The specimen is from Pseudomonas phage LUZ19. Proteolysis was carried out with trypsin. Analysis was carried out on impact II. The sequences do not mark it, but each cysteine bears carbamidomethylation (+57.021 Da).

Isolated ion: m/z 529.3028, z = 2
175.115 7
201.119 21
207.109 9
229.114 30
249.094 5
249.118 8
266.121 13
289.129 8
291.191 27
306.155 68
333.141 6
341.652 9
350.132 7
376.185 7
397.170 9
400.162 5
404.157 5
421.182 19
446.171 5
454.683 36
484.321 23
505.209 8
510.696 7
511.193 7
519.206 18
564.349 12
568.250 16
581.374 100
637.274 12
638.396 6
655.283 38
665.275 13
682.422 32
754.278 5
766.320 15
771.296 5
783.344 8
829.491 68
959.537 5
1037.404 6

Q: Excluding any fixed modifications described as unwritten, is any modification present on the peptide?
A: No reportable modification.

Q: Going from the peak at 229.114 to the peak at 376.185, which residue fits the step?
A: Gap of 147.071 observed, consistent with residue mass 147.068 for phenylalanine (F).

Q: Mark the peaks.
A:
581.374  y5
829.491  y7
682.422  y6
229.114  b2
291.191  y5²⁺
484.321  y4
201.119  a2
564.349  y5-NH3
175.115  y1
376.185  b3

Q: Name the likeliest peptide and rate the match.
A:
- VEFTPPVLR (secure)

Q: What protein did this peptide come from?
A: Tail tubular protein B (gp34, A9J7C0), residues 711 to 719.